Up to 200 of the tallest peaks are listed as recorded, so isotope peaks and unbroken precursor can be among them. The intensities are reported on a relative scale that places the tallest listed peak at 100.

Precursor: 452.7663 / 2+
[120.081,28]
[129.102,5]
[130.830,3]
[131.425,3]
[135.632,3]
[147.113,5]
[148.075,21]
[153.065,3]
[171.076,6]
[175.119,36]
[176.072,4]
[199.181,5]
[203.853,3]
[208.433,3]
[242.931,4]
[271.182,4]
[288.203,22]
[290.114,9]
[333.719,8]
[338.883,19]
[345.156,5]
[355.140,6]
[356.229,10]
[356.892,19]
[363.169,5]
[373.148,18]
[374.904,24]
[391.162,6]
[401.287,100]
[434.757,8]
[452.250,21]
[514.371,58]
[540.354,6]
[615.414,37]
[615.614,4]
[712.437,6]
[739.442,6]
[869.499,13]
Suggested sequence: [+27.9949]-FNTIILR
Confidence: 90%
Formula: C42H69N11O11
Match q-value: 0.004
Stretches of unproven order: none
Peak assignments:
401.287: y3
514.371: y4
615.414: y5
175.119: y1
120.081: imm. F
288.203: y2
148.075: a1
373.148: b3-H2O
356.229: y6-H2O++
290.114: b2
712.437: y6-NH3
391.162: b3
363.169: a3
176.072: b1

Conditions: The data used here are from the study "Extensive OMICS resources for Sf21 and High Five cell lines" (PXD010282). Species listed for the study: Spodoptera frugiperda and Trichoplusia ni. Recorded for this sample: strain: High Five; material: cells; extract: tryptic peptides, high pH reversed-phase prefractionated; method: MaxQuant Andromeda peak list, HCD FTMS. Enzymatic digestion was performed using trypsin. Multiply charged fragments may be listed at their singly charged m/z, since the data were charge-deconvoluted.